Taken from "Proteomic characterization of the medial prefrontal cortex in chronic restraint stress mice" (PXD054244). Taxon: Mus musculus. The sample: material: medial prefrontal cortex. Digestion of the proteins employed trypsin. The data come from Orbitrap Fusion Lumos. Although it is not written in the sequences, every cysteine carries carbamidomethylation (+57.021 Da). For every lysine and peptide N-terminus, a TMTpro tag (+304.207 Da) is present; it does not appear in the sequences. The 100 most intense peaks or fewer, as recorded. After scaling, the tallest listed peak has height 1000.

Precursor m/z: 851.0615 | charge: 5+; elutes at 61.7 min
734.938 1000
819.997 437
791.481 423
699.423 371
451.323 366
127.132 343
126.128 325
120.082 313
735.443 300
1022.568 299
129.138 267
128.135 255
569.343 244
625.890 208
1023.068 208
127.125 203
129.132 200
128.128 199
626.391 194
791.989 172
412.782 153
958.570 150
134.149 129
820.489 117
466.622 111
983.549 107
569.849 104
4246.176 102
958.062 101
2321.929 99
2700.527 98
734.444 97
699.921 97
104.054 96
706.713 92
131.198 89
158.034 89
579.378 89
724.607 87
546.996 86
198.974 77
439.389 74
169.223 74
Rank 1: SKPTDIFAIGFEEMVELNAGNIVNASTTNQK - high
Formula: C169[13C]21H307N41[15N]6O59S
Precursor mass error: -0.1 ppm
Share of listed intensity explained: 84%
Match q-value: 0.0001
Source protein: Synaptojanin-1 (Synj1, Q8CHC4)
Residues: 579-609
Organism: Mus musculus
Precursor neutral mass: 4250.271 Da
Residues whose order the peaks leave open: S1-K2, P3-D5, F11-E12, M14-N29
Peak identities: 104.05 -> immonium M; 120.08 -> immonium F; 126.13 -> tag reporter; 127.13 -> tag reporter; 127.13 -> tag reporter; 128.13 -> tag reporter; 128.14 -> tag reporter; 129.13 -> tag reporter; 129.14 -> tag reporter; 134.15 -> tag reporter; 412.78 -> b(2) 2+; 451.32 -> y(1); 569.34 -> b(5) 2+; 569.85 -> b(5) 2+ isotope; 579.38 -> y(2); 625.89 -> b(6) 2+; 626.39 -> b(6) 2+ isotope; 699.42 -> b(7) 2+; 699.92 -> b(7) 2+ isotope; 734.94 -> b(8) 2+; 735.44 -> b(8) 2+ isotope; 791.48 -> b(9) 2+; 791.99 -> b(9) 2+ isotope; 820.00 -> b(10) 2+; 958.06 -> b(12) 2+; 958.57 -> b(12) 2+ isotope; 1022.57 -> b(13) 2+; 1023.07 -> b(13) 2+ isotope